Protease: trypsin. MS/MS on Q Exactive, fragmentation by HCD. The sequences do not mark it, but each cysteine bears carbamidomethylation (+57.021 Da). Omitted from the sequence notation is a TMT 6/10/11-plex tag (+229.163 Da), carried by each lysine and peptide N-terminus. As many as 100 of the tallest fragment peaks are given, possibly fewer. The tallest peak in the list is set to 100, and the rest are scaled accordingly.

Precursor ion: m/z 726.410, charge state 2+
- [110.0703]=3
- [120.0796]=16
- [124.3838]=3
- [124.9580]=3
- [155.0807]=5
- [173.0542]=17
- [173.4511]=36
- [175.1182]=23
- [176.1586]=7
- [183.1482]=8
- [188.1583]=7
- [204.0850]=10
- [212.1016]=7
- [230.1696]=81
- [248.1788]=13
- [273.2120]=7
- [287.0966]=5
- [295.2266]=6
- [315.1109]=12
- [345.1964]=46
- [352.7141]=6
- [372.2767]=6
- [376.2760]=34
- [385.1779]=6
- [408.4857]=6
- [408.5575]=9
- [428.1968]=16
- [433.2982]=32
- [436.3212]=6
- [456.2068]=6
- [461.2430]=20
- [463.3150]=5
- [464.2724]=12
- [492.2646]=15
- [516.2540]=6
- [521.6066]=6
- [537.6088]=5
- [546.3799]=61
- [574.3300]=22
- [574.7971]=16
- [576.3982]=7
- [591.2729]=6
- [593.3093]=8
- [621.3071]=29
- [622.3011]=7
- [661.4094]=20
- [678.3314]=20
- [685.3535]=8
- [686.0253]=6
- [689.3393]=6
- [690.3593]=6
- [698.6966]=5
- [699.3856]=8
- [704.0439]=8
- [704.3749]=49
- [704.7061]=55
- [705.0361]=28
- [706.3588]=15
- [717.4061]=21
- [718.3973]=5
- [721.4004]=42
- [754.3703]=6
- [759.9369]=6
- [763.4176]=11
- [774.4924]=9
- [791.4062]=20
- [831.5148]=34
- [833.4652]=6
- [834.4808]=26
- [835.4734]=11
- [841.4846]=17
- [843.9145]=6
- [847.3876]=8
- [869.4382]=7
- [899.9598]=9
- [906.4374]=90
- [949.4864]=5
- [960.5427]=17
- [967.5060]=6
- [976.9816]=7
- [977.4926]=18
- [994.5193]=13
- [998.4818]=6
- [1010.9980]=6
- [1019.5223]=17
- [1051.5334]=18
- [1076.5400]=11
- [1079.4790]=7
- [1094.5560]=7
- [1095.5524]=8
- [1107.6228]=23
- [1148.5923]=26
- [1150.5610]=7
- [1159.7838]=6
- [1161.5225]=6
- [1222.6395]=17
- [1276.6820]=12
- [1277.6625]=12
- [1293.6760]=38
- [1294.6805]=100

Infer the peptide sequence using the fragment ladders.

The precursor at m/z 726.410, charge 2+, has a neutral mass of 1450.805 Da.

Starting from water plus a proton (19.018), the y series reads from the C-terminus:
y1 376.2760: +357.2582 = K(+229.16)
y2 433.2982: +57.0222 = G
y3 546.3799: +113.0817 = L/I
y4 661.4094: +115.0295 = D
y5 774.4924: +113.0830 = L/I
y6 831.5148: +57.0224 = G
y7 960.5427: +129.0279 = E
y8 1107.6228: +147.0801 = F
Gap between the last y ion and the whole peptide (MH+): 344.19 = a gap consistent with D, after taking off the terminal +229.16

Reading from the N-terminal end, the b series starts at a proton (1.007):
b1 345.1964: +344.1891 = a gap consistent with D, after taking off the terminal +229.16
b2 492.2646: +147.0682 = F
b3 621.3071: +129.0425 = E
b4 678.3314: +57.0243 = G
b5 791.4062: +113.0748 = L/I
b6 906.4374: +115.0312 = D
b7 1019.5223: +113.0849 = L/I
b8 1076.5400: +57.0177 = G
How far from the last b ion to MH+ minus water? 357.26 = K(+229.16)

Combined: [344.1891 Da]FEGLDLGK. These steps give only the mass of each gap. Any L could be I.

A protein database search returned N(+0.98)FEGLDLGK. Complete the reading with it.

(+229.16)-N(+0.98) weighs 344.190, for the gap of 344.1891.
Calculated mass 1450.807 Da; observed 1450.805 Da.

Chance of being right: 99%
Annotation:
120.08  immonium F
230.17  cleaved tag
345.20  b_1
376.28  y_1
433.30  y_2
464.27  a_2
492.26  b_2
546.38  y_3
593.31  a_3
621.31  b_3
661.41  y_4
678.33  b_4
717.41  precursor-H2O(2+)
763.42  a_5
774.49  y_5
791.41  b_5
831.51  y_6
906.44  b_6
960.54  y_7
1019.52  b_7
1076.54  b_8
1107.62  y_8